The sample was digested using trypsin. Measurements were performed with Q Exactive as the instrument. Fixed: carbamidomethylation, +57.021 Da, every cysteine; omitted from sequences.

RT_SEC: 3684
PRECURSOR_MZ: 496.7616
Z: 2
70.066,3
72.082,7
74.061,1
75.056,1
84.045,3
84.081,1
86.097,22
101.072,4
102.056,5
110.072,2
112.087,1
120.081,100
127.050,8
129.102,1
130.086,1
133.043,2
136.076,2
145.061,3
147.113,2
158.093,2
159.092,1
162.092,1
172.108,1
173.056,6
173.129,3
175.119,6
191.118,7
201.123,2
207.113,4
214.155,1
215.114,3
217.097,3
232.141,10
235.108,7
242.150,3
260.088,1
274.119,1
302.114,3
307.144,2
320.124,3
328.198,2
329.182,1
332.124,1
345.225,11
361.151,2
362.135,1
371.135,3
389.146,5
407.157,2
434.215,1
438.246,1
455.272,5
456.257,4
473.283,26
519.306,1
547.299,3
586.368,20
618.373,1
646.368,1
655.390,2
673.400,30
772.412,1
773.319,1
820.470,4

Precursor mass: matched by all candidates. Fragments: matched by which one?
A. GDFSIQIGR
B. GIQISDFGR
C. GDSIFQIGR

The answer is A, GDFSIQIGR.

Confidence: firm, 99%
Ions assigned: {"y1": 175.119, "y2": 232.141, "y3": 345.225, "y4": 473.283, "y5": 586.368, "y6": 673.400, "y7": 820.470, "b2": 173.056, "b3": 320.124, "b4": 407.157, "y1-NH3": 158.093, "y2-NH3": 215.114, "y3-NH3": 328.198, "y4-H2O": 455.272, "y4-NH3": 456.257, "y6-H2O": 655.390, "b3-H2O": 302.114, "b4-H2O": 389.146, "a2": 145.061, "int. SI-CO": 173.129, "int. SI": 201.123, "int. FS-CO": 207.113, "int. IQ-CO": 214.155, "int. FS-H2O": 217.097, "int. FS": 235.108, "int. IQ": 242.150, "int. SIQ": 329.182, "Q-NH3 immonium": 84.045, "L/I immonium": 86.097, "Q immonium": 101.072, "R-NH3 immonium": 112.087, "F immonium": 120.081}